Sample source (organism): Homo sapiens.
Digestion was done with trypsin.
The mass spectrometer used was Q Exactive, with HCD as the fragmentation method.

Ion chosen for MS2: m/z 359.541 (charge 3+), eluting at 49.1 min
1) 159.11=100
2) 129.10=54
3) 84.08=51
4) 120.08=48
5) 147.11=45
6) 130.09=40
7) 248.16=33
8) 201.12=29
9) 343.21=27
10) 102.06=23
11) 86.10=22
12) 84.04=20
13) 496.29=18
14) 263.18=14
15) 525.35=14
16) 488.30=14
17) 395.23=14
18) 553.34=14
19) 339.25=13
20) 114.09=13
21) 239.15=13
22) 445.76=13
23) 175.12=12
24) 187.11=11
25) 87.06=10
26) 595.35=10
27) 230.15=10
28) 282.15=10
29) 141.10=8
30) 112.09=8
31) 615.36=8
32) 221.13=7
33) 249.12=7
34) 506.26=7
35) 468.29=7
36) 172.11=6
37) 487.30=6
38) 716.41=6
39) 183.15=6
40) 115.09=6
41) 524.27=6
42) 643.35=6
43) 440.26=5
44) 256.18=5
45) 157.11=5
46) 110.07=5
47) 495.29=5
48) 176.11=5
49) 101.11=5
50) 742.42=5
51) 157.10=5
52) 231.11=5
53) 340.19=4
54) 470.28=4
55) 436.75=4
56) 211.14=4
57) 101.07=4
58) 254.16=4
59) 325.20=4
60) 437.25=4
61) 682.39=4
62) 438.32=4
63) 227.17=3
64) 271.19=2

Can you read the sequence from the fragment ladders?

A neutral mass of 1075.601 Da follows from the precursor at m/z 359.541 with charge 3+.

The y series is read from the C-terminus and starts from water plus a proton (19.018):
y1 147.11: +128.09 = K
y2 248.16: +101.05 = T
y3 395.23: +147.07 = F
y4 524.27: +129.04 = E
What remains between the final y ion and the whole peptide (MH+)? 552.34 = an open gap

b ions, from the N-terminus, starting at a proton (1.007):
b2 187.11: +186.10 = a gap consistent with S + V
b3 343.21: +156.10 = R
b4 440.26: +97.05 = P
b5 553.34: +113.08 = L/I
b6 682.39: +129.05 = E
MH+ less water exceeds the last b ion by 376.21, corresponding to an open gap

Combined: [gap 186.10]RPLEFTK. These steps give only the mass of each gap. Any L could be I.

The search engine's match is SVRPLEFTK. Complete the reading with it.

SV weighs 186.100, for the gap of 186.10.
Peptide mass: 1075.603 Da (calculated).

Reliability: 99%
Peak identities:
mz,ion
147.11,y1
248.16,y2
395.23,y3
524.27,y4
445.76,y7++
495.29,y8++
187.11,b2
343.21,b3
172.11,b3++
440.26,b4
553.34,b5
682.39,b6
129.10,y1-H2O
130.09,y1-NH3
230.15,y2-H2O
506.26,y4-H2O
436.75,y7-H2O++
437.25,y7-NH3++
325.20,b3-H2O
159.11,a2
525.35,a5
183.15,int PL-CO
211.14,int PL
221.13,int FT-CO
231.11,int FT-H2O
249.12,int FT
254.16,int RP
256.18,int VR
340.19,int PLE
496.29,int RPLE
84.04,E-H2O immonium
84.08,K-NH3 immonium
86.10,L/I immonium
101.11,K immonium
102.06,E immonium
112.09,R-NH3 immonium
120.08,F immonium